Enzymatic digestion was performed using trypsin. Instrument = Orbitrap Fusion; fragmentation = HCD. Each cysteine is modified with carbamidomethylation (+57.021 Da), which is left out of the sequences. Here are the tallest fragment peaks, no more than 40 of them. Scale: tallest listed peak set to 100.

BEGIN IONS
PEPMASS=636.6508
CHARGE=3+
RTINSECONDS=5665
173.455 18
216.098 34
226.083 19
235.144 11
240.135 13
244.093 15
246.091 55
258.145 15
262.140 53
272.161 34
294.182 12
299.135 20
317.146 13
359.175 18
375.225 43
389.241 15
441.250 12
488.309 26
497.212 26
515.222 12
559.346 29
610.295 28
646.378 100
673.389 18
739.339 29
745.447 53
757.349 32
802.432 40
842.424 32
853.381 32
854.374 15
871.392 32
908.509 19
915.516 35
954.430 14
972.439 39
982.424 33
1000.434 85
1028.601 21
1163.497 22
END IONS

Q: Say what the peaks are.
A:
262.140  y2
375.225  y3
488.309  y4
559.346  y5
646.378  y6
745.447  y7
908.509  y8
244.093  b2
515.222  b4
757.349  b6
871.392  b7
1000.434  b8
1163.497  b9
226.083  b2-H2O
497.212  b4-H2O
610.295  b5-H2O
739.339  b6-H2O
853.381  b7-H2O
982.424  b8-H2O
216.098  a2
972.439  a8
240.135  int(VSA-H2O)
258.145  int(VSA)
272.161  int(SAL)

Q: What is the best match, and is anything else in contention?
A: {"ENDRIENEYVSALLDK": 0.99}
Likely interfering peptide: MNLLENGLLEK (2+, m/z 637.35): b2 246.091, b3 359.175, y3 389.241, y6 673.389, y7 802.432, y8 915.516, y9 1028.601